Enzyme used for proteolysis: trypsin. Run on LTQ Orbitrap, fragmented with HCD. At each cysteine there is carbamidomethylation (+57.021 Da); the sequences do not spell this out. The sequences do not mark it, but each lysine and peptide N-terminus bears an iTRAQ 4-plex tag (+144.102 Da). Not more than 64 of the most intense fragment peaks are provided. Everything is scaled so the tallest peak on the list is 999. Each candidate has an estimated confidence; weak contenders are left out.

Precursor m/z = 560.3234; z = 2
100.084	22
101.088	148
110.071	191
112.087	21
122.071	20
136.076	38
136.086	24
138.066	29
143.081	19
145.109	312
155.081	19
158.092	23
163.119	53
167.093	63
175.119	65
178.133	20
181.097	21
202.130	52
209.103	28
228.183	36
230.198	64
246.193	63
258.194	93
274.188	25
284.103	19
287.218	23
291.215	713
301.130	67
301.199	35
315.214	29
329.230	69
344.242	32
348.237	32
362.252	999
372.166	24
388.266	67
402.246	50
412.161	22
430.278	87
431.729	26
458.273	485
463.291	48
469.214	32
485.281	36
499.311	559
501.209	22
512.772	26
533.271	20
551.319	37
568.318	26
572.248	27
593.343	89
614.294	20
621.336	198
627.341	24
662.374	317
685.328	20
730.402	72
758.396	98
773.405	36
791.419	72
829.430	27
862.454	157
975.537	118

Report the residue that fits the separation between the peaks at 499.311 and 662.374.
Gap 163.063: tyrosine (Y), residue mass 163.063.

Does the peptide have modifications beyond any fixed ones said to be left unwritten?
No, none.

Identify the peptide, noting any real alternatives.
LAEYHAK - 99%

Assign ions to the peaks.
* 362.252 = y2
* 291.215 = y1
* 499.311 = y3
* 458.273 = b3
* 662.374 = y4
* 145.109 = tag ion
* 621.336 = b4
* 110.071 = immonium H
* 862.454 = y6
* 758.396 = b5
* 258.194 = b1
* 593.343 = a4
* 430.278 = a3
* 730.402 = a5
* 791.419 = y5
* 329.230 = b2
* 301.130 = int. YH
* 230.198 = a1
* 136.076 = immonium Y
* 551.319 = precursor-H2O^2
* 773.405 = y5-H2O
* 344.242 = y2-H2O
* 209.103 = int. HA
* 829.430 = b6
* 431.729 = y6^2
* 274.188 = y1-NH3
* 372.166 = int. YHA
* 501.209 = int. AEYH